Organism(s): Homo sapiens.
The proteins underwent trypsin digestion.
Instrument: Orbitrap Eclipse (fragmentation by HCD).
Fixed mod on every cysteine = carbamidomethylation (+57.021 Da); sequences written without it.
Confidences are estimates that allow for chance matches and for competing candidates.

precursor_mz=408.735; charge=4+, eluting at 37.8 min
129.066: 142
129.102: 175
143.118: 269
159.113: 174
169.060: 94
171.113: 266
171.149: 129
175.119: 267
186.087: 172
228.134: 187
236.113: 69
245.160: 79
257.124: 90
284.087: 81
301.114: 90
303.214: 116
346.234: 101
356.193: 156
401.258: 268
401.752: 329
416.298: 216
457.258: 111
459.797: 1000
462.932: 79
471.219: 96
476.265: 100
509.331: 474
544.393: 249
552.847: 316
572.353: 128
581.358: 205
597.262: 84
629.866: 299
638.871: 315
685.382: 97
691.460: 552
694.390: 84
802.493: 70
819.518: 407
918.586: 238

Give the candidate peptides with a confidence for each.
VAGQDGSVVQFKIKR
Confidence in the match: 99%

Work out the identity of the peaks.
{"internal-AG": 129.07, "a2": 143.12, "b2": 171.11, "y1": 175.12, "internal-GQ": 186.09, "b3": 228.13, "internal-AGQ": 257.12, "internal-GQD": 301.11, "y2": 303.21, "y5^2": 346.23, "b4": 356.19, "y6-NH3^2": 401.75, "y3": 416.30, "y7^2": 459.80, "b5": 471.22, "y8^2": 509.33, "y4": 544.39, "y9^2": 552.85, "y10-H2O^2": 572.35, "y10^2": 581.36, "b7-H2O": 597.26, "y11-H2O^2": 629.87, "y11^2": 638.87, "y5": 691.46, "y12-NH3^2": 694.39, "y6-NH3": 802.49, "y6": 819.52, "y7": 918.59}

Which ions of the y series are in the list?
y1, y2, y3, y4, y5, y6, y7, y8, y9, y10 and y11.

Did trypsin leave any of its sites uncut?
2, after K12 and K14.

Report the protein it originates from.
Small ubiquitin-related modifier 3 (SUMO3, P55854), residues 21 to 35; the same sequence is also encoded elsewhere (other genes: 2).

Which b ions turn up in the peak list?
b2, b3, b4 and b5.